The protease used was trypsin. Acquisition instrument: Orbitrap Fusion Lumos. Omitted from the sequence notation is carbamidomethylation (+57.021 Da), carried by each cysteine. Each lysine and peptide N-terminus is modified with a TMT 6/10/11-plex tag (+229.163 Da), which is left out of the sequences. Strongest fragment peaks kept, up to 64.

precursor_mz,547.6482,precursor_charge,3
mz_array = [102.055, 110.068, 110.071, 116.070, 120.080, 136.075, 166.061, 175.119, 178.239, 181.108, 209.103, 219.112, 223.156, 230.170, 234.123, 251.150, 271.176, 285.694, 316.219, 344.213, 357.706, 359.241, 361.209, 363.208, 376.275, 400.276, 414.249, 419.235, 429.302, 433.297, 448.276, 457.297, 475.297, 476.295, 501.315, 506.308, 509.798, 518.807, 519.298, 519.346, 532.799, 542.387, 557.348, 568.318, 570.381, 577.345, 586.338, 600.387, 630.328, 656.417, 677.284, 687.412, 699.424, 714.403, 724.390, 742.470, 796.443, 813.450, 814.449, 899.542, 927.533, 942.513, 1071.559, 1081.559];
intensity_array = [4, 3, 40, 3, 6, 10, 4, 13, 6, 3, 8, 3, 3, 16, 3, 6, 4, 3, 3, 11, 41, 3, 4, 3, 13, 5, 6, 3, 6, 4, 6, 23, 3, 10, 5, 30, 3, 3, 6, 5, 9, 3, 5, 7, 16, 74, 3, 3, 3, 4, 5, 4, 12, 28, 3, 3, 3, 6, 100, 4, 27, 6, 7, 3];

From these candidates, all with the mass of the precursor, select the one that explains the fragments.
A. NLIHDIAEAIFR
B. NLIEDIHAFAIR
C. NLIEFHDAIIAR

B. How many b and y ions does each candidate match? 7 for A, 17 for B and 8 for C.

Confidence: high
Explained peaks: 102.055 immonium E; 110.071 immonium H; 120.080 immonium F; 175.119 y1; 181.108 internal HA-CO; 209.103 internal HA; 219.112 internal AF; 223.156 internal IH-CO; 230.170 tag ion; 251.150 internal IH; 271.176 y2-NH3; 316.219 a1; 344.213 b1; 357.706 y6 2+; 359.241 y3; 414.249 y7 2+; 429.302 a2; 457.297 b2; 506.308 y4; 532.799 b7 2+; 542.387 a3; 568.318 b8 2+; 570.381 b3; 577.345 y5; 699.424 b4; 714.403 y6; 796.443 b5-H2O; 814.449 b5; 899.542 a6; 927.533 b6; 942.513 y8; 1071.559 y9